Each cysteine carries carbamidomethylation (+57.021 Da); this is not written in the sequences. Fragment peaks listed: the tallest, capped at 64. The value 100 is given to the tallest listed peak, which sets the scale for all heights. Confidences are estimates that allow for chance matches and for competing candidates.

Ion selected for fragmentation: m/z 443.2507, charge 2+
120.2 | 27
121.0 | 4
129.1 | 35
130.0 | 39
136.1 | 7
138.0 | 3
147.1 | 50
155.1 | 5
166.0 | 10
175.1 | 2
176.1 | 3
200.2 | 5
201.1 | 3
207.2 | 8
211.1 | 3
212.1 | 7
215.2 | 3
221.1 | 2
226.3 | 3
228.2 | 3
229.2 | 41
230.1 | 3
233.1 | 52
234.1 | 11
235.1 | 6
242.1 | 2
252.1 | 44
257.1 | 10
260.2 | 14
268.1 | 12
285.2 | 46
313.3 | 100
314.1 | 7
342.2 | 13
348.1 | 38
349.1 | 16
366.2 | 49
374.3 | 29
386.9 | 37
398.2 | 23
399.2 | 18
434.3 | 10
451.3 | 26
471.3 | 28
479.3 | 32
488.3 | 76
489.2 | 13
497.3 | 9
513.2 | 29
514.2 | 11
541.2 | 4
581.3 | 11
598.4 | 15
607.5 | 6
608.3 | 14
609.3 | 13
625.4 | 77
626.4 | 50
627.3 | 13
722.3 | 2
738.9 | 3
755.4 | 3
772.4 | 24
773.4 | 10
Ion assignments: 313.3 = y5++, 625.4 = y5+, 488.3 = y4+, 233.1 = a2+, 147.1 = y1+, 386.9 = y6++, 129.1 = y1-H2O+, 374.3 = y3+, 471.3 = y4-NH3+, 120.2 = immonium F, 772.4 = y6+, 398.2 = b3+, 608.3 = b5-H2O+ or y5-NH3+, 260.2 = y2+, 489.2 = y4+ isotope, 434.3 = precursor-H2O++, 773.4 = y6+ isotope, 755.4 = y6-NH3+, 242.1 = y2-H2O+
Best candidate: IFHNNIK 0.99
Elemental formula: C41H64N12O10
Theoretical neutral mass: 884.4868 Da
Intensity explained: 49%
Cleavages seen: 6 of 6
Source protein: Propionyl-CoA carboxylase beta chain (MSMEG_1813, A0QTE7)
Measured neutral mass: 884.487 Da
Residues the ladder does not order: none

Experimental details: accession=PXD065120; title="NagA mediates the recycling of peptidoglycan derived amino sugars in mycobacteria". Sample origin: Mycolicibacterium smegmatis. Sample conditions: material: whole cells; medium: Middlebrook 7H9; time: mid-exponential phase (OD600 0.8); genotype: nagA deletion mutant. The protein sample was treated with trypsin for digestion. Data were collected on Orbitrap Fusion. Fragment tolerance: 0.5 m/z.